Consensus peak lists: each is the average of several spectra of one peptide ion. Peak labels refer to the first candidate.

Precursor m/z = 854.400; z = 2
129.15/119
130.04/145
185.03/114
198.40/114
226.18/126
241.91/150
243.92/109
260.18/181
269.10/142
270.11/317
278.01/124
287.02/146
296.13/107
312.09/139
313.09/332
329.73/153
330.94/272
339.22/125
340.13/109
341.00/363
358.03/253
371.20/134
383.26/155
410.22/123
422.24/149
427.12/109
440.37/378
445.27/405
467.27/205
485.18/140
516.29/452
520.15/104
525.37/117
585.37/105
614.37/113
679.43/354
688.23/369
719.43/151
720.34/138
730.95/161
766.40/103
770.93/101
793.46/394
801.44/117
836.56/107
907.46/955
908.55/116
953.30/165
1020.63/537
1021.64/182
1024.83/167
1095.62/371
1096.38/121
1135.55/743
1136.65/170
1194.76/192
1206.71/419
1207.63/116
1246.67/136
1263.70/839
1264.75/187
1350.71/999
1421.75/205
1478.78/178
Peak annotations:
260.18: y2
445.27: y4
516.29: y5
679.43: y6
793.46: y7
907.46: y8
1020.63: y9
1135.55: y10
1206.71: y11
1263.70: y12
1350.71: y13
1421.75: y14
1478.78: y15
287.02: b3
358.03: b4
688.23: b8
801.44: b9
129.15: y1-18
130.04: y1-17
371.20: y3-17
1246.67: y12-17
269.10: b3-18
270.11: b3-17
427.12: b5-18
485.18: b6-17
908.55: y8+i
1021.64: y9+i
1136.65: y10+i
1207.63: y11+i
1264.75: y12+i
Candidate: NN[+0.9840]GASGADINNYAGQIK [0.98]
Matched intensity: 63%
Bonds covered: 13 of 16
Protein: Tol-Pal system protein TolA (tolA, P19934)
Location: 329-345
Stretches of unproven order: N1-N2, G14-Q15, I16-K17

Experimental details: Taxonomy: Escherichia coli. Fragmentation was carried out by HCD. Expect fragment mass errors of up to 0.5 m/z.